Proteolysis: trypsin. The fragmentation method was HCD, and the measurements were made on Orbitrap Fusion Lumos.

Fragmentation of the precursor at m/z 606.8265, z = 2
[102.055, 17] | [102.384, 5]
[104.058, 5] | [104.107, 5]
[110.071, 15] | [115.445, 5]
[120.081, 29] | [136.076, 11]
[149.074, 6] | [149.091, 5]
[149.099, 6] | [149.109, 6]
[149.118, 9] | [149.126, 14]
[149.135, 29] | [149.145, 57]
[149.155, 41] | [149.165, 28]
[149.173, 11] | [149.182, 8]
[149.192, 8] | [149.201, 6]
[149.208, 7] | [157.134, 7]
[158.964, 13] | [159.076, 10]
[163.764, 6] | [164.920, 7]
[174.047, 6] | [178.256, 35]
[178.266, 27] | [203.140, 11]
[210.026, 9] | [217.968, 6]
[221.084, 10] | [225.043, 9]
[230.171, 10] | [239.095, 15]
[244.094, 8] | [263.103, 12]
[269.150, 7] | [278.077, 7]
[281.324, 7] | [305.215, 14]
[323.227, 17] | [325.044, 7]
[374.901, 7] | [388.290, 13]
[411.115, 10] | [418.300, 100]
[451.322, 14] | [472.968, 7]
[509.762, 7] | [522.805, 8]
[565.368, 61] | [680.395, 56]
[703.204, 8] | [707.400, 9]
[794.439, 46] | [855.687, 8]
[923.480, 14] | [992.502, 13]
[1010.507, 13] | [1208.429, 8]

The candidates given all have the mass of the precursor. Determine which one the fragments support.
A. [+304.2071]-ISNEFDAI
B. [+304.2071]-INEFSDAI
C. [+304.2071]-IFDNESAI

C fits best.

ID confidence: 99%
Marked peaks: 203.140 y2, 418.300 b1, 565.368 b2, 680.395 b3, 794.439 b4, 923.480 b5, 1010.507 b6, 992.502 b6-H2O, 102.055 imm E, 120.081 imm F, 305.215 cleaved tag